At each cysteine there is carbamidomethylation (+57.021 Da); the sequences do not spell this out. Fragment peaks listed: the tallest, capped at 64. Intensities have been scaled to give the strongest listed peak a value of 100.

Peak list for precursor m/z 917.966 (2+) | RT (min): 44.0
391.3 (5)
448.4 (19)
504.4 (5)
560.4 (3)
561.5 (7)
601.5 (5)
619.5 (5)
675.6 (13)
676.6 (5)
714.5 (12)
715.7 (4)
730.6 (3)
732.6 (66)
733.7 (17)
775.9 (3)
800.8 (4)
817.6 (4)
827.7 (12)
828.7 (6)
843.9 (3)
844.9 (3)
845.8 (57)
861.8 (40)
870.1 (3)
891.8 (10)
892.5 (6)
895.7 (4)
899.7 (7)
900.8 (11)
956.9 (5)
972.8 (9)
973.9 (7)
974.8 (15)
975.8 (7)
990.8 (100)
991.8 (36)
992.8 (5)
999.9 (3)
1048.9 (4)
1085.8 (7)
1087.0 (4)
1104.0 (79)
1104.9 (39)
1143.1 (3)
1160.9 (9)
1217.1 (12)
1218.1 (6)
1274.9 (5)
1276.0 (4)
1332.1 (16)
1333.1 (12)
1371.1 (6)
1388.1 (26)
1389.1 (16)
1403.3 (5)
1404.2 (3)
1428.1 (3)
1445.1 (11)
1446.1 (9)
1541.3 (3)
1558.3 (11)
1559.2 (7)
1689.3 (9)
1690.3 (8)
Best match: GLDFADLIEEGNIGLMK
Match confidence: 99%
PTMs: none
Molecular formula: C81H131N19O27S
Calculated mass: 1833.9183 Da
Intensity explained: 85%
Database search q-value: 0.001
Protein: RNA polymerase sigma factor (TS59_0515, A0AAE2EHJ8)
Observed mass: 1833.917 Da
Annotation: 448.4 y(4), 561.5 y(5), 675.6 y(6), 861.8 y(8), 990.8 y(9), 1104.0 y(10), 1217.1 y(11), 1332.1 y(12), 775.9 y(14)(2+), 504.4 b(5), 619.5 b(6), 845.8 b(8), 974.8 b(9), 1160.9 b(11), 1274.9 b(12), 1388.1 b(13), 1445.1 b(14), 1558.3 b(15), 1689.3 b(16), 843.9 y(8)-H2O, 972.8 y(9)-H2O, 601.5 b(6)-H2O, 827.7 b(8)-H2O, 956.9 b(9)-H2O, 1371.1 b(13)-NH3, 1428.1 b(14)-NH3, 714.5 b(7)-H2O or y(7)-H2O, 732.6 b(7) or y(7), 676.6 y(6) 13C, 828.7 b(8)-H2O 13C, 975.8 b(9) 13C, 991.8 y(9) 13C, 1104.9 y(10) 13C, 1218.1 y(11) 13C, 1276.0 b(12) 13C, 1333.1 y(12) 13C, 1389.1 b(13) 13C, 1446.1 b(14) 13C, 1559.2 b(15) 13C, 1690.3 b(16) 13C

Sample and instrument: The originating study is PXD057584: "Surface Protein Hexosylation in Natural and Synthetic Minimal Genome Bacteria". The study covers Mycoplasmoides genitalium G37 and Mycoplasma mycoides subsp. capri str. GM12. The sample: strain: JCVI-Syn3A; material: membrane-enriched cell fraction; genotype: synthetic minimal genome; medium: SP4 medium with 3 mg/mL maltose; time: stationary phase; extract: trypsin/Lys-C digest, C18 cleanup. Proteins were subjected to digestion with trypsin. The instrument used was LTQ Orbitrap Velos Pro. Low-resolution MS/MS; allow 0.5 m/z on fragment masses.